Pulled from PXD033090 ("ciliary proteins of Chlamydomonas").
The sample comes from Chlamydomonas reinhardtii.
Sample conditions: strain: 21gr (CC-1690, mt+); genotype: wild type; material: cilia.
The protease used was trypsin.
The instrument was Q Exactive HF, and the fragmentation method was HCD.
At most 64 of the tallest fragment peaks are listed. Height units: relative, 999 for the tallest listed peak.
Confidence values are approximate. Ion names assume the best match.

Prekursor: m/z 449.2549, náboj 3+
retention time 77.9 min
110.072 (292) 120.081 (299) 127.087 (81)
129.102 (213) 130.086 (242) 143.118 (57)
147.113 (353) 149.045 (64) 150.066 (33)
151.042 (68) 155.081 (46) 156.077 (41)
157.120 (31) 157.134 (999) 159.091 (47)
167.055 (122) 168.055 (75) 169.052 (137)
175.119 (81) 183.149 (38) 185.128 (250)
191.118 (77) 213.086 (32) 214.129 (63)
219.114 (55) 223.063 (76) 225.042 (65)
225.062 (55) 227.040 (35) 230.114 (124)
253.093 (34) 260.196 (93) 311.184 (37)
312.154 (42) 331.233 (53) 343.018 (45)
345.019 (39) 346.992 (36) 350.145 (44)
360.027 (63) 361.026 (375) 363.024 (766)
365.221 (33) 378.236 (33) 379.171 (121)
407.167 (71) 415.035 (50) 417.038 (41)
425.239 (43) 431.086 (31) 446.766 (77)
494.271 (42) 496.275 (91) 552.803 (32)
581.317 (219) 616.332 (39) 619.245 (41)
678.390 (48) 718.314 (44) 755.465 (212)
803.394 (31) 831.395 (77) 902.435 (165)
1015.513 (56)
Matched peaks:
mz,ion
147.11,y1
260.20,y2
331.23,y3
755.47,y7
378.24,y7 2+
446.77,y8 2+
552.80,y10 2+
581.32,y11 2+
185.13,b2
902.44,b9
1015.51,b10
129.10,y1-H2O
130.09,y1-NH3
157.13,a2
127.09,internal GP-CO
155.08,internal GP
213.09,internal PD
253.09,internal DH
312.15,internal PDV
350.15,internal PDH
407.17,internal GPDH
425.24,internal PDVL
496.28,internal PDVLA
110.07,immonium H
Best hit: ALGPDHPDVLAIK
Estimated confidence: very high
Modifications: none; Chemical formula: C61H100N16O18; Theoretical neutral mass: 1344.7402 Da; Explained intensity: 51%; Cleavages seen: 8 of 12; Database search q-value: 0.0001; Protein: Centrosomal protein of 104 kDa (CHLRE_10g431150v5, A0A2K3D9W0); Species: Chlamydomonas reinhardtii